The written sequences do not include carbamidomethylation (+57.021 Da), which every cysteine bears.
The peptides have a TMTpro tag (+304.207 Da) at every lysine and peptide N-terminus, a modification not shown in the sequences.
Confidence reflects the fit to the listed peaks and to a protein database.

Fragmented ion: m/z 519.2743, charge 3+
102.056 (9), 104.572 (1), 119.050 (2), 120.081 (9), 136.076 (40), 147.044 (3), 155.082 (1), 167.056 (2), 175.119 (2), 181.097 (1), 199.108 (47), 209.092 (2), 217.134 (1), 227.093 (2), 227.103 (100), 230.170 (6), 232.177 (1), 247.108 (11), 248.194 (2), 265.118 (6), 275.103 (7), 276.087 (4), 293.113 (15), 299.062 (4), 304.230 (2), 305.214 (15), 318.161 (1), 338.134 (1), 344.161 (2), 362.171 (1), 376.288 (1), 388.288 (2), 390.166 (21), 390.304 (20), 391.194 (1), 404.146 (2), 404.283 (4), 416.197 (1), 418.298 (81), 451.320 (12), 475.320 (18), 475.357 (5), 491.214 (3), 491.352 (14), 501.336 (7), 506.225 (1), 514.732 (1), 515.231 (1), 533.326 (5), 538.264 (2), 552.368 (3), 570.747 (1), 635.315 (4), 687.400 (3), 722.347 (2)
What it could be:
- VEPGFSPFSER [fairly high, 90%]
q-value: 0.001; Measured neutral mass: 1554.801 Da; Order not shown by the fragments: P3-G4, S9-E10
Peak annotations: 305.214 -> cleaved tag | 102.056 -> imm E | 120.081 -> imm F | 533.326 -> b2 | 635.315 -> y5 | 404.283 -> b1 | 687.400 -> b4 | 175.119 -> y1 | 538.264 -> y4 | 722.347 -> y6 | 391.194 -> y3 | 376.288 -> a1 | 318.161 -> y5 2+

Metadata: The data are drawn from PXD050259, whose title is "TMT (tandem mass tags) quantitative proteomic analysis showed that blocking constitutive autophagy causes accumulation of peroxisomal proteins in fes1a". Species sampled: Arabidopsis thaliana. Sample details: material: seedlings; medium: MS solid medium. Cleaved with trypsin. MS/MS on Q Exactive HF, fragmentation by HCD.